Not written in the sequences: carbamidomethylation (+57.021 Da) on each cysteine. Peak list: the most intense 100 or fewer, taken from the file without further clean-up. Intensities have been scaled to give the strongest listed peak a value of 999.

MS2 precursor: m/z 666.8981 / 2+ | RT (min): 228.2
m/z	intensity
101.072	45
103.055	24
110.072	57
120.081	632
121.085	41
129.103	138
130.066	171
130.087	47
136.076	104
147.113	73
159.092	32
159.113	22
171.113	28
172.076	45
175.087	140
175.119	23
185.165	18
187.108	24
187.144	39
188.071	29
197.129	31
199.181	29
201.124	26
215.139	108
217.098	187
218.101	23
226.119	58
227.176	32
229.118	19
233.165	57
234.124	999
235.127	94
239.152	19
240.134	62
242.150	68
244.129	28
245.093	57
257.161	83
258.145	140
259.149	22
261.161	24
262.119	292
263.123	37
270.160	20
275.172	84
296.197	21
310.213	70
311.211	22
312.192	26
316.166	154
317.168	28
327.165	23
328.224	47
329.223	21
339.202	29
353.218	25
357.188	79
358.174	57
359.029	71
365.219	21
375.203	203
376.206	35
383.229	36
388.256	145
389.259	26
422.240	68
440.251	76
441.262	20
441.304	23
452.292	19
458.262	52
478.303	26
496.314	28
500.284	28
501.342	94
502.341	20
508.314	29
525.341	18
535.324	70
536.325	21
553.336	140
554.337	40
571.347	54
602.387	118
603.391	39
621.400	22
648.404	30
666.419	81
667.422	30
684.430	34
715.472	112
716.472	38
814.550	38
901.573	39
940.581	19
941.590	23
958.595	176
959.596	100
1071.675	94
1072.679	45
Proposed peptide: NFLGSVLTLLQK
P(correct): 99%
Elemental formula: C62H105N15O17
Calculated monoisotopic mass: 1331.7813 Da
Bond coverage: 9 of 11
From protein: BPI fold-containing family B member 4 (BPIFB4, P59827)
Taxon: Homo sapiens
Order not shown by the fragments: N1-F2, S5-V6
Peak identities:
imm Q 101.072
imm F 120.081
imm F iso1 121.085
y_1-H2O 129.103
y_1-NH3 130.087
y_1 147.113
SV-CO internal 159.113
LG internal 171.113
SV internal 187.108
LT-CO internal 187.144
LT-H2O internal 197.129
LL-CO internal 199.181
LT internal 215.139
GSV-H2O internal 226.119
LL internal 227.176
FL-CO internal 233.165
a_2 234.124
a_2 iso1 235.127
LQ internal 242.150
GSV internal 244.129
b_2-NH3 245.093
y_2-H2O 257.161
y_2-NH3 258.145
y_2-NH3 iso1 259.149
FL internal 261.161
b_2 262.119
b_2 iso1 263.123
y_2 275.172
LTL-H2O internal 310.213
LTL internal 328.224
b_3-NH3 358.174
b_3 375.203
b_3 iso1 376.206
y_3 388.256
y_3 iso1 389.259
y_4 501.342
y_4 iso1 502.341
y_5 602.387
y_5 iso1 603.391
y_6 715.472
y_6 iso1 716.472
y_8 901.573
y_9-H2O 940.581
y_9 958.595
y_9 iso1 959.596
y_10 1071.675
y_10 iso1 1072.679

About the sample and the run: Source organism: Homo sapiens. The study maps proteome changes in primary human peripheral blood mononuclear cells after inflammatory stimulation and after additional treatment with the anti-inflammatory drug dexamethasone. This dataset holds only the cytoplasmic protein fractions of stimulated, dexamethasone-treated cells from three donors, each measured in several runs. The sample: material: peripheral blood mononuclear cells; treatment: inflammatory stimulation plus dexamethasone; extract: cytoplasmic proteins. Fragmentation was done with HCD.